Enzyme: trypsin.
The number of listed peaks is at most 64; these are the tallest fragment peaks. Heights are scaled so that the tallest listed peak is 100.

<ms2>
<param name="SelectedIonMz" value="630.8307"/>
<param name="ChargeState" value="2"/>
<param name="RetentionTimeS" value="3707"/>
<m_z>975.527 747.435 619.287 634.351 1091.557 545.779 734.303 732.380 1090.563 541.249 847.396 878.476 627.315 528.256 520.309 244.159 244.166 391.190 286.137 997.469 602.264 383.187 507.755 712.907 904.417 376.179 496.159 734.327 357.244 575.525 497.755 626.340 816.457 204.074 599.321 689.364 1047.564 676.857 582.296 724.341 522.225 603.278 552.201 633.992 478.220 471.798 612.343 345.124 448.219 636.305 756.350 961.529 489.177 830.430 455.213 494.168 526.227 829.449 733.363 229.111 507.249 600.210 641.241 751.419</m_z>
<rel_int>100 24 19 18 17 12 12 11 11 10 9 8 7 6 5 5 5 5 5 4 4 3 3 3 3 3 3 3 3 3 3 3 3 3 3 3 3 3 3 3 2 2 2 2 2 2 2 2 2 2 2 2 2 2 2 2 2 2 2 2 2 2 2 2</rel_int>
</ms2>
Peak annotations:
y2 +PK 244.166
y3 +I 357.244
y4 +Y 520.309
y5 +N 634.351
y6 +L 747.435
y7 +M 878.476
y8 +P 975.527
y9 +D 1090.563
y9++ 545.779
b3 +GLD 286.137
b4 +P 383.187
b6 +ML 627.315
b8 +NY 904.417
b7-NH3 724.341
a6 599.321
internal PMLNY 619.287
Best hit: GLDPMLNYIPK
Certainty: high
Matched intensity: 57%; Bonds covered: 8 of 10; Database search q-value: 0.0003; Peptide ends: one end was not made by the enzyme; Residues the ladder does not order: G1-L2, P10-K11